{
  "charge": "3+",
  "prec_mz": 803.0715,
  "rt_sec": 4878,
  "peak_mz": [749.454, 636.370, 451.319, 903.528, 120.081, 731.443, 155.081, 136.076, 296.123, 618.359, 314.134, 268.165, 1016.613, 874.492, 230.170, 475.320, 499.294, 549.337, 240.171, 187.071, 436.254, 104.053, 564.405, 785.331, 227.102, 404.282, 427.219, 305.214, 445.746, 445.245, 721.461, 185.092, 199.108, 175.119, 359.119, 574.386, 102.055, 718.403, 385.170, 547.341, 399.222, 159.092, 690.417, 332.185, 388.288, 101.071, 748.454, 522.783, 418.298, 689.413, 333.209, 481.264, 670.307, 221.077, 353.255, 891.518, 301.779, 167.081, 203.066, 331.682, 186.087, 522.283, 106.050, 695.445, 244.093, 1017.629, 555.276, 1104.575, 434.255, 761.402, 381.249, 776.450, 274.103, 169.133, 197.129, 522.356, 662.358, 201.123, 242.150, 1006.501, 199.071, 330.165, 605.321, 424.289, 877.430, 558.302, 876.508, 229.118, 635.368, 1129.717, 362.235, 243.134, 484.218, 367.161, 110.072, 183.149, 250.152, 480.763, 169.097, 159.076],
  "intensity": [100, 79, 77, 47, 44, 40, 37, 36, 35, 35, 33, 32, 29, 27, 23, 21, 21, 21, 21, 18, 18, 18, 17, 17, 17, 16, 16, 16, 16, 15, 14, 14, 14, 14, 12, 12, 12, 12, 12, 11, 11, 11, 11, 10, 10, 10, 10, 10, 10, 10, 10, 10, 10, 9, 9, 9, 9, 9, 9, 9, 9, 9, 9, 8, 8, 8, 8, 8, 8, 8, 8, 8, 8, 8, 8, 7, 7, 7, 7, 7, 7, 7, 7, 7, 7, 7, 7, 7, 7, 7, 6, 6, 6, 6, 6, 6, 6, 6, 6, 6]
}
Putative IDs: {"[TMTpro]-MLSIPGLIAPSEIQDDMADS": "very likely"}
Chemical formula: C97[13C]7H172N22[15N]2O36S2
Matched intensity: 42%
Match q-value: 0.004
Peak labels: 106.050 y1, 221.077 y2, 436.254 b1, 549.337 b2, 636.370 b3, 749.454 b4, 903.528 b6, 1016.613 b7, 203.066 y2-H2O, 274.103 y3-H2O, 618.359 b3-H2O, 731.443 b4-H2O, 721.461 a4, 268.165 int IPG, 296.123 int PSE-H2O, 314.134 int PSE, 330.165 int SEI, 359.119 int QDD, 381.249 int IPGL, 385.170 int APSE, 427.219 int PSEI, 555.276 int PSEIQ, 670.307 int PSEIQD, 101.071 imm. Q, 102.055 imm. E, 104.053 imm. M, 305.214 cleaved tag

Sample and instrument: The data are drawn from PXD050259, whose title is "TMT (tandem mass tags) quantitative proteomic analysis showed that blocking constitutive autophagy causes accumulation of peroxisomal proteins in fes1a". Species sampled: Arabidopsis thaliana. Sample details: material: seedlings; medium: MS solid medium. Peptides were generated by digestion with trypsin. Instrument used: Q Exactive HF. Fragmentation used: HCD.